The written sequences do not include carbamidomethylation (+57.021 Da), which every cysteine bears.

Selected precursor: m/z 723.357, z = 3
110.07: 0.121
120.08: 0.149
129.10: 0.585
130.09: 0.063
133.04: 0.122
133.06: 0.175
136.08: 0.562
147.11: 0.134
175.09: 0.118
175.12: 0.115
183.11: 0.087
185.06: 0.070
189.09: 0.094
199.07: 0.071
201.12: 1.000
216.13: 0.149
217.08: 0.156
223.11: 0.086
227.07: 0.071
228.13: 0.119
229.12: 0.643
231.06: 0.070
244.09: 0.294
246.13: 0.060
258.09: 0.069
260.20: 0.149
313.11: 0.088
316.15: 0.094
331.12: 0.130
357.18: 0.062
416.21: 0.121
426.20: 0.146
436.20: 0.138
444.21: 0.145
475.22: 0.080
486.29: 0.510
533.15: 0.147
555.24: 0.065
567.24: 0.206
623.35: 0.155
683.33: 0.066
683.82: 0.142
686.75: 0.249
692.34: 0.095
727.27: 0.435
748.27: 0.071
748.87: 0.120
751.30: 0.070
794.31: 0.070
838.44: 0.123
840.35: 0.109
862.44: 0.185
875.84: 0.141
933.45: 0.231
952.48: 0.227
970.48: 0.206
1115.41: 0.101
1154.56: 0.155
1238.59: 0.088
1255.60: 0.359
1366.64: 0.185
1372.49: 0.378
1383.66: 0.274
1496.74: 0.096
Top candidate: VESEGGLIQTW(ox)NSQHPELK
Match confidence: 0.90
Alternative assignments: -
PTMs: oxidation on W11
Elemental formula: C94H146N26O33
Explained intensity: 57%
Bond coverage: 13 of 18
Source protein: Glycinin G4 (GY4, P02858)
Location: 46-64
Taxon: Glycine max
Observed mass: 2167.049 Da
Residues the ladder does not order: V1-E2, G5-L7, S13-Q14, P16-E17
Interpreted peaks: 201.12 (a2); 229.12 (b2); 129.10 (y1-H2O); 486.29 (y4); 1255.60 (y10); 244.09 (int EGG); 1383.66 (y11); 952.48 (y8); 970.48 (y17(2+)); 1366.64 (y11-NH3); 862.44 (y15(2+)); 217.08 (int ES); 1154.56 (y9); 623.35 (y5); 260.20 (y2); 683.82 (y11-NH3(2+)); 147.11 (y1); 331.12 (int SEGG); 838.44 (y7); 110.07 (H immonium); 748.87 (y12(2+)); 228.13 (int GGL); 1496.74 (y12); 692.34 (y11(2+)); 316.15 (b3); 189.09 (int ES-CO); 199.07 (int ES-H2O); 683.33 (y11-H2O(2+)); 130.09 (y1-NH3); 357.18 (int EGGL)

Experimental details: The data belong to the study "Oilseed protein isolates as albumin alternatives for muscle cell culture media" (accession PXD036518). The sample: organism: Glycine max; material: soybean protein isolate; extract: alkaline extraction, acid precipitation, soluble at pH 7.2, ultrafiltration 3 kDa. Digestion: trypsin. These are HCD spectra acquired on Orbitrap Exploris 480.